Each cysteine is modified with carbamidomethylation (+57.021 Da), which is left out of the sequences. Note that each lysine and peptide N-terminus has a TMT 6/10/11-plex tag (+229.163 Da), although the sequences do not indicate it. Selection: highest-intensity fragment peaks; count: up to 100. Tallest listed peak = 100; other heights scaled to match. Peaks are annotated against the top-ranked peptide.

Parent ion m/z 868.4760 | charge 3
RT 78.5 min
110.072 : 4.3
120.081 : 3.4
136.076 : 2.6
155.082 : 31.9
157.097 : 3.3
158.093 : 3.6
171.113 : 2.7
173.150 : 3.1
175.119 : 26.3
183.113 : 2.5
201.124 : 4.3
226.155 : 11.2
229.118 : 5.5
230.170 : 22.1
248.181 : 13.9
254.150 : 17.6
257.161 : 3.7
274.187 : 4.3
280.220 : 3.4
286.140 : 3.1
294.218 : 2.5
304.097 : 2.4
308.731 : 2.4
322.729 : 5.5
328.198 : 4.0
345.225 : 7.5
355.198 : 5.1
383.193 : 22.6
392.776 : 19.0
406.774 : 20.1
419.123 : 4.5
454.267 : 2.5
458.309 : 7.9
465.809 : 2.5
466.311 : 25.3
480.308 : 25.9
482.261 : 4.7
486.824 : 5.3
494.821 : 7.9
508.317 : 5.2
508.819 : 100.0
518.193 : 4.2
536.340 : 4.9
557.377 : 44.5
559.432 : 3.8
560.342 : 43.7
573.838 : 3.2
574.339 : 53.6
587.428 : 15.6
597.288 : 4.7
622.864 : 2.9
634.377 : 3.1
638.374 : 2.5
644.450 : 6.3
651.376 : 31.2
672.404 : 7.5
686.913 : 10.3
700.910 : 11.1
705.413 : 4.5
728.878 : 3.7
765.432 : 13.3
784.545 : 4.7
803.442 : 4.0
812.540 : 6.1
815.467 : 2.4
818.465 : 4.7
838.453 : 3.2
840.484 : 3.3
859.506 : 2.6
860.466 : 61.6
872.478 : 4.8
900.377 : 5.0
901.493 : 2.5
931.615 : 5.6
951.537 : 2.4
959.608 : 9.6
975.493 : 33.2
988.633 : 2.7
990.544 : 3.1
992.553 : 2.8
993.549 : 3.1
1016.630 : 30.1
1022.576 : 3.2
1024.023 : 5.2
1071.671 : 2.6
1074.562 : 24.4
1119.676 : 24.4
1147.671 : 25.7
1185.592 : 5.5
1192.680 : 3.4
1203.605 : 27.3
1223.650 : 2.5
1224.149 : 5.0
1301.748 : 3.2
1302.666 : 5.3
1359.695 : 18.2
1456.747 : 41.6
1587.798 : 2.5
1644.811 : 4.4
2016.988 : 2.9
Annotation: imm F 120.081, GP internal 155.082, GV internal 157.097, y1-NH3 158.093, AV internal 171.113, y1 175.119, VE-CO internal 201.124, VE internal 229.118, cleaved tag 230.170, PGV internal 254.150, y2-NH3 257.161, y2 274.187, GVE internal 286.140, b1++ 294.218, DGM internal 304.097, b2++ 322.729, y3-NH3 328.198, y3 345.225, PGVE internal 383.193, b4++ 406.774, DGMD internal 419.123, y4 458.309, b5++ 480.308, PGVEV internal 482.261, b6++ 508.819, y5 557.377, a1 559.432, b7++ 574.339, b1 587.428, PGVEVD internal 597.288, b8++ 622.864, b2 644.450, b9++ 651.376, y6 672.404, b10++ 700.910, y14++ 728.878, b11++ 765.432, a4 784.545, y7 803.442, b4 812.540, y8 860.466, b13++ 872.478, a5 931.615, b5 959.608, y9 975.493, a6 988.633, b6 1016.630, b16++ 1024.023, y10 1074.562, a7 1119.676, b7 1147.671, y11-H2O 1185.592, y11 1203.605, b9 1301.748, y12 1302.666, y13 1359.695, y14 1456.747, y15 1587.798, y16 1644.811, y20 2016.988
Suggested sequence: KGPAFGMPGVEVDGMDVLAVR
Confidence: very high, 99%
Mods: only the fixed ones
Formula: C110[13C]8H193N27[15N]2O32S2
Monoisotopic mass: 2602.4017 Da
Error: +1.7 ppm
Share of listed intensity explained: 78%
Bonds covered: 19 of 20
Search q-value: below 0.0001
Protein: Pyruvate dehydrogenase E1 component subunit alpha (pdhA, Q31LU5)
Location: 215-235
Taxon: Synechococcus elongatus
Observed mass: 2602.406 Da
Stretches of unproven order: P3-A4

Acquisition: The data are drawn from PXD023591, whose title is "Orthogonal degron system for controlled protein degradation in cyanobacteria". organism=Synechococcus elongatus PCC 7942 = FACHB-805. Sample conditions: strain: PCC 7942; method: TMT labelling, nanoLC-MS/MS Q Exactive HF-X, HCD DDA; mixed conditions: uninduced, 2 h induced, 4 h induced degron system (3 replicates each). Protease for the digest: trypsin.